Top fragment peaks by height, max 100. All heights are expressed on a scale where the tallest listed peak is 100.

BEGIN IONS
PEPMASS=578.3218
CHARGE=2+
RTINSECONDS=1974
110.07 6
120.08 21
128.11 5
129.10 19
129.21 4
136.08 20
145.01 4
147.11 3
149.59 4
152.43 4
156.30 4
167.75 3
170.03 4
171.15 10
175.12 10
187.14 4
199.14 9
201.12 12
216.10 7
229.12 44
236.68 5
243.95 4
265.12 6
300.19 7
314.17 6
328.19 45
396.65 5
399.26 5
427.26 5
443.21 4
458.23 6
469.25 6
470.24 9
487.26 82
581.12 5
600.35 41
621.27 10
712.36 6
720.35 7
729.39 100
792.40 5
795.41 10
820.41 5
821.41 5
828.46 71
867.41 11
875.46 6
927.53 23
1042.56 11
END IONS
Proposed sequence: LDVVEIPTNR
Probability correct: 99%
PTMs: none
Chemical formula: C50H86N14O17
Calculated monoisotopic mass: 1154.6295 Da
Precursor error: -0.4 ppm
Intensity explained: 72%
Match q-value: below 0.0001
Protein: Protein translocase subunit SecA (secA, A5F9W6)
Protein's organism: Flavobacterium johnsoniae
Assigned peaks:
729.39 → y6
487.26 → y4
828.46 → y7
328.19 → b3
229.12 → b2
600.35 → y5
927.53 → y8
201.12 → a2
1042.56 → y9
171.15 → int VV-CO
175.12 → y1
470.24 → y4-NH3
199.14 → int VV
216.10 → int TN
300.19 → a3
314.17 → int DVV
469.25 → y4-H2O
712.36 → y6-NH3
399.26 → a4
427.26 → b4
443.21 → int DVVE

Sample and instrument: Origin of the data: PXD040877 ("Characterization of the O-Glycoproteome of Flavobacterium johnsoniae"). Organism of origin: Flavobacterium johnsoniae UW101. Experimental condition: strain: UW101; extract: SDS-PAGE gel bands, trypsin digest. For digestion, trypsin was used. The data come from Orbitrap Fusion Lumos.